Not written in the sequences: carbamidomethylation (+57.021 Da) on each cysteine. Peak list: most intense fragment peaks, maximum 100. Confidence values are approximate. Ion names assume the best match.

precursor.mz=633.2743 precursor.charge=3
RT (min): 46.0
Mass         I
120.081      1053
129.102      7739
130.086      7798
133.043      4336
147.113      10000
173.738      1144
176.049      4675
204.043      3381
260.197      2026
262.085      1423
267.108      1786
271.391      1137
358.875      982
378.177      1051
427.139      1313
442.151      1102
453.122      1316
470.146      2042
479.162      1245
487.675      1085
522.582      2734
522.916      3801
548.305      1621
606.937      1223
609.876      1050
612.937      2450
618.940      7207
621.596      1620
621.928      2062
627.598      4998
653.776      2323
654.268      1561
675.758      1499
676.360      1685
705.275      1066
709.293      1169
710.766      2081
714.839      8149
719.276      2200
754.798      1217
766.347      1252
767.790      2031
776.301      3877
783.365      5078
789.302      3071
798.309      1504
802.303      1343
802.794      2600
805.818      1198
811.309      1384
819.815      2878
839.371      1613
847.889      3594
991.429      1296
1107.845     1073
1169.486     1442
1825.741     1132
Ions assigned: {"147.113": "y1 +K", "260.197": "y2 +L", "548.305": "y5 +SNS", "676.360": "y6 +Q", "714.839": "y12^2", "783.365": "y13^2 +H", "522.582": "y13^3", "847.889": "y14^2 +E", "204.043": "b1 +(carb)-C", "470.146": "b3 +EH", "487.675": "b7^2", "675.758": "b10^2 +FTQ", "719.276": "b11^2 +S", "776.301": "b12^2 +N", "819.815": "b13^2 +S", "129.102": "y1-18", "130.086": "y1-17", "839.371": "y14-17^2", "479.162": "b7-17^2", "710.766": "b11-17^2", "767.790": "b12-17^2", "811.309": "b13-17^2", "176.049": "a1", "442.151": "a3", "627.598": "parent-17^3", "267.108": "internal EH", "427.139": "internal EHC", "120.081": "Imm-F", "133.043": "Imm-C(cam)", "522.916": "y13^3 iso1"}
Possible peptides:
1. (carb)-CEHCGMRFTQSNSLK - very likely
Modified residues: carbamylation on the N-terminus
Matched intensity: 68%
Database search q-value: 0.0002
From protein: Transcriptional repressor CTCFL-like (LOC113503682, A0A7E5WLA4)
Residues: 326-340
Protein's organism: Trichoplusia ni
Stretches of unproven order: C4-R7, F8-T9

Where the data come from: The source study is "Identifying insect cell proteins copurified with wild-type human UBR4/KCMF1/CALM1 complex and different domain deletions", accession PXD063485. The specimen is from Trichoplusia ni. The sample: strain: High Five cells; material: purified recombinant human UBR4/KCMF1/CALM1 complex with copurified insect proteins; extract: HisTrap affinity and size-exclusion purification. Protease: trypsin. Acquisition details: instrument Orbitrap Exploris 480, fragmentation HCD.